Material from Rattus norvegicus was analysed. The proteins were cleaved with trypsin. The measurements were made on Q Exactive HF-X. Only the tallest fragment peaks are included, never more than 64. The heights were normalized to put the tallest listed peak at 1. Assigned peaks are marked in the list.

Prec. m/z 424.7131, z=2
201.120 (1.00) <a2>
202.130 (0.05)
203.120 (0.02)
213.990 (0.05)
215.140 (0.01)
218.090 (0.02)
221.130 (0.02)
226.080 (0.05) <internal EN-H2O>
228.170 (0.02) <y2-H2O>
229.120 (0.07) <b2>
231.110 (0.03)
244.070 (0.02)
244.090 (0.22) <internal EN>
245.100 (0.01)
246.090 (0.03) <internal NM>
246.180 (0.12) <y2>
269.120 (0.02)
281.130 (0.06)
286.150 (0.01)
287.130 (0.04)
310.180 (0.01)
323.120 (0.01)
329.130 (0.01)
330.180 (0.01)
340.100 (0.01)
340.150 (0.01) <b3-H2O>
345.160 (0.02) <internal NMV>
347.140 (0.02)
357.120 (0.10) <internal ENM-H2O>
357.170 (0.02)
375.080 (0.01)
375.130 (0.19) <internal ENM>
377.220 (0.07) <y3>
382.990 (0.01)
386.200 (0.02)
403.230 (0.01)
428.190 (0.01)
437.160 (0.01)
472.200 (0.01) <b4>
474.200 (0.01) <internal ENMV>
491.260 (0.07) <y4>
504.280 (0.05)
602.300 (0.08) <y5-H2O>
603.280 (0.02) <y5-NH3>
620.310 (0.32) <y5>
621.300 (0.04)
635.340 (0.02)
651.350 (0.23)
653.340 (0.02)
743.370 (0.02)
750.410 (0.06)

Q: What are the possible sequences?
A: DIENMVK
How sure: 90%
Close rivals: none close

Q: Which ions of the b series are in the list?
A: b2 and b4.

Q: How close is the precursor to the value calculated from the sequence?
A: We calculate m/z 424.7128, so the error is +0.8 ppm.

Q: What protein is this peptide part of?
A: Stress-70 protein, mitochondrial (Hspa9, P48721), residues 557 to 563.